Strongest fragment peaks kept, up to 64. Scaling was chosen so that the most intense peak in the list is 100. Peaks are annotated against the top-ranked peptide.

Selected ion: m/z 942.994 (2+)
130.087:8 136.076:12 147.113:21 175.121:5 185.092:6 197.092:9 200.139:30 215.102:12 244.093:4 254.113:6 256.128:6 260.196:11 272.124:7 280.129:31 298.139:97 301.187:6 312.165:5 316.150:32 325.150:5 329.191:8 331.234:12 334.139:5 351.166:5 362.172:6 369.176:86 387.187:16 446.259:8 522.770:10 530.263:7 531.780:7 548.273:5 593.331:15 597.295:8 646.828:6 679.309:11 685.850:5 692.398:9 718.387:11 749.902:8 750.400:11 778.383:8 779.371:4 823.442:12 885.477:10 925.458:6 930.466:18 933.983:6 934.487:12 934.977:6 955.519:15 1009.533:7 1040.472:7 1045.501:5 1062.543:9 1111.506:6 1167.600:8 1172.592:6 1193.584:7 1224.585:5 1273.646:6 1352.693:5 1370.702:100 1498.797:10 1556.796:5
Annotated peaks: 147.113 = y1, 260.196 = y2, 331.234 = y3, 446.259 = y4, 593.331 = y5, 692.398 = y6, 823.442 = y7, 1009.533 = y9, 1172.592 = y10, 1273.646 = y11, 1370.702 = y12, 685.850 = y12²⁺, 1498.797 = y13, 749.902 = y13²⁺, 215.102 = b2, 316.150 = b3, 387.187 = b4, 1062.543 = b10, 531.780 = b10²⁺, 1193.584 = b11, 597.295 = b11²⁺, 646.828 = b12²⁺, 130.087 = y1-NH3, 1352.693 = y12-H2O, 197.092 = b2-H2O, 298.139 = b3-H2O, 369.176 = b4-H2O, 522.770 = b10-H2O²⁺, 933.983 = precursor-H2O²⁺, 934.487 = precursor-NH3²⁺, 200.139 = internal AK, 301.187 = internal TAK, 334.139 = internal FDA, 362.172 = internal PTY, 548.273 = internal PTYSV, 679.309 = internal PTYSVM, 136.076 = immonium Y, 750.400 = y13²⁺ isotope
Proposed sequence: (ac)-ATTAKPTYSVMVFDAIK (near certain)
Bonds covered: 14 of 16 | Species: Ectocarpus siliculosus

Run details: The analysed material came from Ectocarpus siliculosus. Conditions of this sample: strain: Ec32; material: histones from isolated nuclei; extract: acid-extracted histones, SDS-PAGE gel band, protease digest. Cleaved with trypsin. Instrument: Q Exactive HF-X (fragmentation by HCD).